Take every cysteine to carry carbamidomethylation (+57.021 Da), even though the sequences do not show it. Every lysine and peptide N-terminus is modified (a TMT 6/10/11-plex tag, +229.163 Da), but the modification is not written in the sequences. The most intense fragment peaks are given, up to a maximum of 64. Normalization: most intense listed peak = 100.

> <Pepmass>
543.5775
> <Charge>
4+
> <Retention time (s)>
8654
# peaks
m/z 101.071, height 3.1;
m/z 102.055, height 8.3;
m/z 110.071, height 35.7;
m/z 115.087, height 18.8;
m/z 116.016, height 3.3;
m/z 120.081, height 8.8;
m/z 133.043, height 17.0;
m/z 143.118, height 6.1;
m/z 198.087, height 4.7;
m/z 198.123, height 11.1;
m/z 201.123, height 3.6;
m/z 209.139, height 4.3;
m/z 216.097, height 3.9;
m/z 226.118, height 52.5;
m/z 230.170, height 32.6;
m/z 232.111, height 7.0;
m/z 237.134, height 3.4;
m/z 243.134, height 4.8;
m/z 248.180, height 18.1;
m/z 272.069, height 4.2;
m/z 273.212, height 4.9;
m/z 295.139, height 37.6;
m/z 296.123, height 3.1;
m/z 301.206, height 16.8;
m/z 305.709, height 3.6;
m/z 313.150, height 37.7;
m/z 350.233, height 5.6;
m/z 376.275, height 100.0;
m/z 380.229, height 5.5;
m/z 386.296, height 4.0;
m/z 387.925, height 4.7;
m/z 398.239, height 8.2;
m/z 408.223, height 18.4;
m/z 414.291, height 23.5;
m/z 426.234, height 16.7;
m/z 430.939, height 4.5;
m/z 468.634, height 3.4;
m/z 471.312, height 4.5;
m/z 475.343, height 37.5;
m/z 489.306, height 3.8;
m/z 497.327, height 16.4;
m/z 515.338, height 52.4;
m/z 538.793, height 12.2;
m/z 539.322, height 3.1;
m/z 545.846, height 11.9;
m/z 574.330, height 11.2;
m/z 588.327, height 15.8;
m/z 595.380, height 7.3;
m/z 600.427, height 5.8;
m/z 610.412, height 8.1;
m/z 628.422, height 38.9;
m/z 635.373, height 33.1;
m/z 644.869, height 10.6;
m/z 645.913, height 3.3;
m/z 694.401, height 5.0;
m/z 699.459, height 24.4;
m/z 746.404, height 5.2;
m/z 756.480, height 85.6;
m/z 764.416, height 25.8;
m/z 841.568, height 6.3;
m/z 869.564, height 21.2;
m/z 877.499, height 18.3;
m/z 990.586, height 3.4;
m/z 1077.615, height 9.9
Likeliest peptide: AITIAGIPQSIIECVK
Posterior probability: 99%
Not ruled out: nothing close
PTMs: only the fixed ones | Chemical formula: C92[13C]8H173N21[15N]2O27S | Theoretical neutral mass: 2170.2801 Da | Precursor mass error: +0.4 ppm | Explained intensity: 75% | Cleavages seen: 14 of 15 | Protein match: Poly(rC)-binding protein 2 (Pcbp2, Q61990) | Residues: 145-160
Peak assignments: y(1) +K (376.28), y(2) +V (475.34), y(3) +C (635.37), y(4) +E (764.42), y(5) +I (877.50), y(6) +I (990.59), y(7) +S (1077.62), b(1) +A (301.21), b(2) +I (414.29), b(3) +T (515.34), b(4) +I (628.42), b(5) +A (699.46), b(6) +G (756.48), b(7) +I (869.56), y(4)-H2O (746.40), b(3)-H2O (497.33), b(4)-H2O (610.41), a(1) (273.21), a(2) (386.30), a(4) (600.43), a(7) (841.57), int QS-H2O (198.09), int PQ-CO (198.12), int SI (201.12), int QS (216.10), int PQ (226.12), int IE (243.13), int PQS-H2O (295.14), int PQS (313.15), int IPQS (426.23), int PQSII (539.32), imm. Q (101.07), imm. E (102.06), imm. C(cam) (133.04), cleaved tag (230.17)

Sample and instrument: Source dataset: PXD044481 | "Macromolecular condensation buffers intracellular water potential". The specimen is from Mus musculus. The sample: material: primary lung fibroblasts; tmt channels: control, hypoosmotic, hyperosmotic, low temperature, high temperature (duplicates) mixed in one run. Proteolysis was carried out with trypsin. Note that the data were acquired on Q Exactive with HCD fragmentation.